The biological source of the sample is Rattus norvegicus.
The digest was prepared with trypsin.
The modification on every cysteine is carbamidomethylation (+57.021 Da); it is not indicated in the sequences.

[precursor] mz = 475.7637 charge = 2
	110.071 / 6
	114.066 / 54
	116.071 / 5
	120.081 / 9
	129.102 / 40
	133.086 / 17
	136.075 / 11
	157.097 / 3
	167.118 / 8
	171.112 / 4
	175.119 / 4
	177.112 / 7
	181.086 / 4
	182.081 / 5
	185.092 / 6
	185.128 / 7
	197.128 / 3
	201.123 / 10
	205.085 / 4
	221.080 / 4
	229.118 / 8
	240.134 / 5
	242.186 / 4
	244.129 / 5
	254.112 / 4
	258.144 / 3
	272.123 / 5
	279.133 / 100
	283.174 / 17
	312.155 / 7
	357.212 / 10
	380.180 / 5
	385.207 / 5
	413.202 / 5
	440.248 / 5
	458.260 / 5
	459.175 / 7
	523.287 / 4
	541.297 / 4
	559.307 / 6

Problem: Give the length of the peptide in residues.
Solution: It has 8 residues.

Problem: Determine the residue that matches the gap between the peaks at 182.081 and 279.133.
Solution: The separation is 97.052, consistent with proline (P) at residue mass 97.053.

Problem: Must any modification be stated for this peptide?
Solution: No modification to report.

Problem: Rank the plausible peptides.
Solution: IKDLTTPY
Reliability: 95%
Alternatives: none

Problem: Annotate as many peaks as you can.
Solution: 279.133 (y2) | 136.075 (imm. Y) | 357.212 (b3) | 182.081 (y1) | 458.260 (internal-KDLT) | 380.180 (y3) | 242.186 (b2)

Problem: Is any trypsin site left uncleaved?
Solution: Yes, 1: after K2.

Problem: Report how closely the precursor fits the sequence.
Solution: That is an error of +0.8 ppm, since the calculated m/z is 475.7633.

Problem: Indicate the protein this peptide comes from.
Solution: Serine protease inhibitor A3K (Serpina3k, P05545), residues 242 to 249 (other genes whose proteins hold it: 1).

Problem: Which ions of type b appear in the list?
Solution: b2 and b3.